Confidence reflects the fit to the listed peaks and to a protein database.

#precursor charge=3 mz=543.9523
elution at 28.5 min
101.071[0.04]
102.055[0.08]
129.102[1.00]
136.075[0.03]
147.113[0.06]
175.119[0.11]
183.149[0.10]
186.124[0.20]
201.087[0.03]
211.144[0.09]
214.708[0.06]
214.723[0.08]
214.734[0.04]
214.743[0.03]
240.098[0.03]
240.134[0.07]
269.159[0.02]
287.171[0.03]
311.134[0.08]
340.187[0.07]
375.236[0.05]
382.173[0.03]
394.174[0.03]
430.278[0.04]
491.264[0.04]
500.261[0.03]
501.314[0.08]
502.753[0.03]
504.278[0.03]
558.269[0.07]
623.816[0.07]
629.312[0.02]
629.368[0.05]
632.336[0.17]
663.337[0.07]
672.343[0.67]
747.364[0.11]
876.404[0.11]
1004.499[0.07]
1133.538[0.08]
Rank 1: TGKPLEKEN(deam)QESLR [0.98]
Calculated mass: 1628.8370 Da | Matched intensity: 56% | Bonds covered: 11 of 13 | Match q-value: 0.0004
Peak annotations: 101.071 imm Q, 102.055 imm E, 175.119 y1, 183.149 int(PL-CO), 186.124 int(GK), 211.144 int(PL), 269.159 b3-H2O, 287.171 b3, 340.187 int(PLE), 375.236 y3, 491.264 y12+++, 502.753 y8++, 504.278 y4, 558.269 y9-H2O++, 623.816 y10++, 632.336 y5, 663.337 y11-H2O++, 672.343 y11++, 747.364 y6, 876.404 y7, 1004.499 y8, 1133.538 y9

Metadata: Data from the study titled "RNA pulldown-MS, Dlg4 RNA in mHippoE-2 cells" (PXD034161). Species sampled: Mus musculus. Protein cleavage by trypsin. Acquisition was done on Q Exactive HF.